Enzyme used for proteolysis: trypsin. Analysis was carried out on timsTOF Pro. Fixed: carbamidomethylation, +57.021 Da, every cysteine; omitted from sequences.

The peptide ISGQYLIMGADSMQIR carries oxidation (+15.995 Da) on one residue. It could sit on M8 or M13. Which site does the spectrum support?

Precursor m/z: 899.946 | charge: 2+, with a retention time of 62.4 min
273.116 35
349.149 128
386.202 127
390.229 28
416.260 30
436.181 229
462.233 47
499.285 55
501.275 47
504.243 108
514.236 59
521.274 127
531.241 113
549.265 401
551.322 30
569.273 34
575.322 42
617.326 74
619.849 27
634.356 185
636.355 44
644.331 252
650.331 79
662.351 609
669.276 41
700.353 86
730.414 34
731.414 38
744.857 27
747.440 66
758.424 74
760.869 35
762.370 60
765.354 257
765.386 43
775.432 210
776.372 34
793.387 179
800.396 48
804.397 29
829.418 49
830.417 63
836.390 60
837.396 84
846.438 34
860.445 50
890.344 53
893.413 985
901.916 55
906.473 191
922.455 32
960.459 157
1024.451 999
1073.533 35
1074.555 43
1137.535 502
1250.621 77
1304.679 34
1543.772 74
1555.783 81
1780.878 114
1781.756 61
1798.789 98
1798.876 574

M13 is the site: ISGQYLIMGADSM[+15.9949]QIR. ion(s): y6+ at 765.354, y8+ at 893.413 and b8+ at 906.473 | fits: M13 | does not fit: M8.

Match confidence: 99%
What each peak is:
* 349.149 = internal GQY
* 386.202 = b4+
* 416.260 = y3+
* 436.181 = internal SGQY
* 462.233 = internal GQYL
* 521.274 = a5+
* 549.265 = b5+
* 569.273 = y10++
* 634.356 = a6+
* 650.331 = y5+
* 662.351 = b6+
* 747.440 = a7+
* 762.370 = y13-H2O++
* 765.354 = y6+
* 775.432 = b7+
* 829.418 = y8-CH4SO+
* 836.390 = y7+
* 893.413 = y8+
* 906.473 = b8+
* 960.459 = y9-CH4SO+
* 1024.451 = y9+
* 1073.533 = y10-CH4SO+
* 1137.535 = y10+
* 1250.621 = y11+
* 1798.876 = precursor+